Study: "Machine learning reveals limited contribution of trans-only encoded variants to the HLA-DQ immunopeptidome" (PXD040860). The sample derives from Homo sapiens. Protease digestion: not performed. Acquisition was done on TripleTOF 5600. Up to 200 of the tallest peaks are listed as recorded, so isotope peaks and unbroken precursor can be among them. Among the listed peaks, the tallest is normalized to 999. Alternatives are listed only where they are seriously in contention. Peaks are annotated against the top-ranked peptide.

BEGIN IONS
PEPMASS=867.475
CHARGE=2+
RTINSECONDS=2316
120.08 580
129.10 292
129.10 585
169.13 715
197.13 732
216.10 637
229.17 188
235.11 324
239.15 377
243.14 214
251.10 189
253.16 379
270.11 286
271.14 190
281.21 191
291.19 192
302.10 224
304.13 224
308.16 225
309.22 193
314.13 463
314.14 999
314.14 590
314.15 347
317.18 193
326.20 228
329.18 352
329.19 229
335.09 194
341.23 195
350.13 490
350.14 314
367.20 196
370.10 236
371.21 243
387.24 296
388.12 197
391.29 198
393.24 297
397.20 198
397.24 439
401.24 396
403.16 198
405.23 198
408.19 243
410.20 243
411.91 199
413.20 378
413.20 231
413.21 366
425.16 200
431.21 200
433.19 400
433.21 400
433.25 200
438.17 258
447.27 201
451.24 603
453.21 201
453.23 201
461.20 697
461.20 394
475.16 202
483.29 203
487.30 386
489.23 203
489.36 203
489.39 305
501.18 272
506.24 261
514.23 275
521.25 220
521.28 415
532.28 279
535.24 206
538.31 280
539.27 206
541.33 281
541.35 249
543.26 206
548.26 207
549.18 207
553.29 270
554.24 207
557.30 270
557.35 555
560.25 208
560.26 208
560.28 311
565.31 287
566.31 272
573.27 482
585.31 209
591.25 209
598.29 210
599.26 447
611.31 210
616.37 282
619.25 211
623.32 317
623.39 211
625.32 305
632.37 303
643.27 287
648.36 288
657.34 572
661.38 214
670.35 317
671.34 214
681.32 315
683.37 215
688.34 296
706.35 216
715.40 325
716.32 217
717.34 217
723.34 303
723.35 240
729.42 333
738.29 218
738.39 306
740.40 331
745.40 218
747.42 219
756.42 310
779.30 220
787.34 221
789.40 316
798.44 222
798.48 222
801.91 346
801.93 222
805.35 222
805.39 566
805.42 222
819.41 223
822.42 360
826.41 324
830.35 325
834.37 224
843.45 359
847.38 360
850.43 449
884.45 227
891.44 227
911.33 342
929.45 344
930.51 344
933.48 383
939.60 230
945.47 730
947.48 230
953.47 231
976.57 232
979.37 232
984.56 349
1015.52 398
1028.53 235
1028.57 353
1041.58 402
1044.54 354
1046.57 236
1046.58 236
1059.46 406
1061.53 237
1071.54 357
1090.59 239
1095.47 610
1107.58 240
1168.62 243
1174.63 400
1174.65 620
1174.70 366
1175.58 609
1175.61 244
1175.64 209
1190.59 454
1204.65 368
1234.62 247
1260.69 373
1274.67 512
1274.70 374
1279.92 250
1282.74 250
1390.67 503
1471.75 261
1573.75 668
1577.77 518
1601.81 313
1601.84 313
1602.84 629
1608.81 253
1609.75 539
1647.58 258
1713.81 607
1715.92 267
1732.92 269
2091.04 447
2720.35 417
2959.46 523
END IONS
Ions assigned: 120.08 [immonium F]; 169.13 [a2]; 197.13 [b2]; 413.21 [b4]; 532.28 [a5]; 541.33 [y5-H2O]; 560.28 [b5]; 661.38 [y12++]; 670.35 [y6-H2O]; 671.34 [y6-NH3]; 716.32 [b7-H2O]; 745.40 [b14++]; 787.34 [b8-H2O]; 801.91 [b15++]; 805.39 [b8]; 933.48 [b9]; 1028.57 [b10-H2O]; 1046.57 [b10]; 1174.65 [y11]; 1175.58 [b11]; 1274.67 [b12]; 1471.75 [b14-H2O]; 1602.84 [b15]
Peptide candidates:
1. VPTDFSSAKIEVSQLL (prob. 99%)
Modifications: none | Elemental formula: C78H128N18O26 | Monoisotopic mass: 1732.9247 Da | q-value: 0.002 | From protein: Leukocyte surface antigen CD47 (CD47, Q08722) | Position in protein: 77-92 | Organism: Homo sapiens | Order taken from the database: V1-P2, T3-D4, S6-A8, S13-Q14